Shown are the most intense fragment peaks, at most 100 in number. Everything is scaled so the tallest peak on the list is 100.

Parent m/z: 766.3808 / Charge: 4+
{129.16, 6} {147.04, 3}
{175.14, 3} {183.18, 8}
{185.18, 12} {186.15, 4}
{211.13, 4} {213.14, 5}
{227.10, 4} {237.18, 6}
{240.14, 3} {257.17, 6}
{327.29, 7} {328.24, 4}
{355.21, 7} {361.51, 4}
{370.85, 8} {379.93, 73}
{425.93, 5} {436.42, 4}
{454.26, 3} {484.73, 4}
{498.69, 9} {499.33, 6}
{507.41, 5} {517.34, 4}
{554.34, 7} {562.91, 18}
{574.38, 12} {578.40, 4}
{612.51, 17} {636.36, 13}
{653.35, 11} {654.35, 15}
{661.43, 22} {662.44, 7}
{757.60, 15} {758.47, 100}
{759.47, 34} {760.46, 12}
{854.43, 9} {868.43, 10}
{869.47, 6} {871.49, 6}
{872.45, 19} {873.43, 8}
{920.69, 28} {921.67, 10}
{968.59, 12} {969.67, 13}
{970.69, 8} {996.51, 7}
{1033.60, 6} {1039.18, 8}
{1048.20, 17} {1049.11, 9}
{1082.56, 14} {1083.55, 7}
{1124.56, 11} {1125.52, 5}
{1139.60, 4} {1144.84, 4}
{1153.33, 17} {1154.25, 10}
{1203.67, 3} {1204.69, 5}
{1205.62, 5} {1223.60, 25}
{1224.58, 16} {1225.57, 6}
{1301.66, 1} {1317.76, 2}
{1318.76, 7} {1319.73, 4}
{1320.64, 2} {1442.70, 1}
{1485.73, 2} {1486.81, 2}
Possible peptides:
1. HVSSNQSQQQVPEKPETSCPLPSGSLAAR - high, 99%
Intensity explained: 65%
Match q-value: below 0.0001
Protein match: Junctional cadherin 5-associated protein (Jcad, Q5DTX6)
Protein positions: 368-396
Observed mass: 3061.494 Da
Fragment ions:
175.14  y1
517.34  y5
574.38  y6
661.43  y7
758.47  y8
379.93  y8^2+
871.49  y9
436.42  y9^2+
968.59  y10
1485.73  y15
920.69  y18^2+
237.18  b2
653.35  b6
327.29  b6^2+
370.85  b7^2+
868.43  b8
498.69  b9^2+
1124.56  b10
562.91  b10^2+
1223.60  b11
612.51  b11^2+
1320.64  b12
1048.20  b19^2+
499.33  y5-18
854.43  y9-17
636.36  b6-17
1039.18  b19-18^2+
1153.33  b21^2+ or y22-18^2+
662.44  y7 iso1
759.47  y8 iso1
869.47  b8 iso1
1125.52  b10 iso1
1224.58  b11 iso1
1486.81  y15 iso1

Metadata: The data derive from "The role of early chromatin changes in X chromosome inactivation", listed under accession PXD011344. The biological material was derived from Mus musculus. The sample: strain: TX1072 female embryonic stem cell line or derived clone; material: embryonic stem cell nuclear extract; extract: anti-FLAG immunoprecipitation, on-bead digest. Digestion was done with trypsin. Spectra from Orbitrap Fusion, fragmentation method HCD. Fragment tolerance: 0.5 m/z.